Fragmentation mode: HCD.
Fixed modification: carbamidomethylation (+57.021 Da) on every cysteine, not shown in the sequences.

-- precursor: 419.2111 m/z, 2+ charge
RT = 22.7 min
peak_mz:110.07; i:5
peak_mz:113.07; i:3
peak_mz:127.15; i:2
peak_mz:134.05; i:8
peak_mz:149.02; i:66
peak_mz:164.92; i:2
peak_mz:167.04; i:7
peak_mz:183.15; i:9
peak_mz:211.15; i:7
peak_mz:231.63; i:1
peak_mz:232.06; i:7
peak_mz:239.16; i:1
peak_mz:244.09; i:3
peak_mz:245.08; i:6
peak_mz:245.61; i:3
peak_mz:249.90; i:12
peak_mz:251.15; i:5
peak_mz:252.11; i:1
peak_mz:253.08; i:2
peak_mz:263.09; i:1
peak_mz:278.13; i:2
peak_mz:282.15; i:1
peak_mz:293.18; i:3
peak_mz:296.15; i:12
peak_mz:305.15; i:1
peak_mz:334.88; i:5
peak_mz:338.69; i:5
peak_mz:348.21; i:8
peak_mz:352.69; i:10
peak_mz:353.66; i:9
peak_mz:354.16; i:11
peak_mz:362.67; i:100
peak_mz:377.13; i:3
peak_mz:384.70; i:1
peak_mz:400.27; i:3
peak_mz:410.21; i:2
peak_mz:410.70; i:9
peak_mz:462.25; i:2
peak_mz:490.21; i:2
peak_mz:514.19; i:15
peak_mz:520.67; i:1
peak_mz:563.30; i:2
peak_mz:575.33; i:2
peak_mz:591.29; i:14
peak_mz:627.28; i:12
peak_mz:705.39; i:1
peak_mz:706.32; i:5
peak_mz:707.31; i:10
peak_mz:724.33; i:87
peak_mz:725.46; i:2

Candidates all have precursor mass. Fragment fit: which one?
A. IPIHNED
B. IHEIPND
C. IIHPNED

IPIHNED, candidate A.

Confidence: 0.90
Could also be: IPLHNED (prob. 0.10)
What each peak is for the first candidate:
imm. H: 110.07
y1: 134.05
a2: 183.15
b2: 211.15
internal NE: 244.09
y2-H2O: 245.08
internal IH: 251.15
internal HN: 252.11
y2: 263.09
internal PIH: 348.21
b6 2+: 352.69
y6-H2O 2+: 353.66
y6-NH3 2+: 354.16
y6 2+: 362.67
y3: 377.13
parent-H2O 2+: 410.21
parent-NH3 2+: 410.70
internal PIHN: 462.25
y4: 514.19
b5: 575.33
internal PIHNE: 591.29
y5: 627.28
y6-H2O: 706.32
y6-NH3: 707.31
y6: 724.33